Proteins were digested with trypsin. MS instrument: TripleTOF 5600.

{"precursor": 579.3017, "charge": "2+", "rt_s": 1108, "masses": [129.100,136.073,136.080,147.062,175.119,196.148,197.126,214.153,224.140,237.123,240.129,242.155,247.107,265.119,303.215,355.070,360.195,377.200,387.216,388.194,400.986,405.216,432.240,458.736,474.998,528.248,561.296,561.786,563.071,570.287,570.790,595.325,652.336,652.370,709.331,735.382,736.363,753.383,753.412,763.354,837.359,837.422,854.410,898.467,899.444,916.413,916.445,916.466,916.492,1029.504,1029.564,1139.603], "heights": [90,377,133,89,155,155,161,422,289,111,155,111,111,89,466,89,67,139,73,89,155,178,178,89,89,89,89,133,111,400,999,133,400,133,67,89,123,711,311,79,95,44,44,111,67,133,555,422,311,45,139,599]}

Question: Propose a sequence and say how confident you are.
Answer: {"QLYTGYEKR": "99%"}

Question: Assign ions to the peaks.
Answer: Imm-Y 136.073; y1 175.119; a2 214.153; b2-18 224.140; YT-28 internal 237.123; YT-18 internal 247.107; YT internal 265.119; y2 303.215; y6(2+) 377.200; b3-17 388.194; b3 405.216; y7(2+) 458.736; p-18(2+) 570.287; p-17(2+) 570.790; y4 595.325; y5 652.336; b6-17 709.331; y6-18 735.382; y6-17 736.363; y6 753.383; y7 916.445

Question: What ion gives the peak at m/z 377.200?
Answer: The signal at m/z 377.200 corresponds to y6(2+), namely the last 6 residues (TGYEKR), charge 2+.

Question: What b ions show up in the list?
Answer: b3.

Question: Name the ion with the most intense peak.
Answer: Peak at m/z 570.790, assigned p-17(2+): the whole peptide after loss of ammonia.